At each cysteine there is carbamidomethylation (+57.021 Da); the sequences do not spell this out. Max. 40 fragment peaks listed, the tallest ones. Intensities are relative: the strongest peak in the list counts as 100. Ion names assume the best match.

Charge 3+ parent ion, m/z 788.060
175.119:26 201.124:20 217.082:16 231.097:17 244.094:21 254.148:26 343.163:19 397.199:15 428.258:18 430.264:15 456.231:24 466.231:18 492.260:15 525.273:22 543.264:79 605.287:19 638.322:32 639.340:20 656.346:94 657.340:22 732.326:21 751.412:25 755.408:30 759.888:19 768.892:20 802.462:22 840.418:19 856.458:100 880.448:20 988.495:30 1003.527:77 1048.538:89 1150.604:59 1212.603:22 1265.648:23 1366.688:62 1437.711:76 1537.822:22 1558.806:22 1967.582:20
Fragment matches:
856.458,y8
656.346,y6
543.264,y5
1003.527,y9
1437.711,y13
1366.688,y12
1150.604,y10
755.408,y7
175.119,y1
254.148,b3
456.231,y4
1265.648,y11
244.094,int. DGA
201.124,int. VT
768.892,y14(2+)
343.163,int. VDGA
759.888,y14-H2O(2+)
466.231,b5-H2O
231.097,int. TE
217.082,int. TD
Top hit: GPVTEVDGAVATDFFTVLSSGHR [almost certain]
Theoretical neutral mass: 2361.1601 Da
Share of listed intensity explained: 63%
Source protein: AP-5 complex subunit zeta-1 (AP5Z1, O43299)
Protein positions: 209-231
Order not shown by the fragments: G1-V3, T4-A9, S20-H22

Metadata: Biological source: Homo sapiens. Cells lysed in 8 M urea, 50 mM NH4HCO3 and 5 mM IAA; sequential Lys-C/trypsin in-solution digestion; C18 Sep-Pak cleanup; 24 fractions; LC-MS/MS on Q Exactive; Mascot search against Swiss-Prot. Recorded for this sample: run type: fraction series; strain: Hep3B; material: cells; health: hepatocellular carcinoma; method: Q Exactive, data-dependent LC-MS/MS; fraction: fraction 13. Ions fragmented via HCD.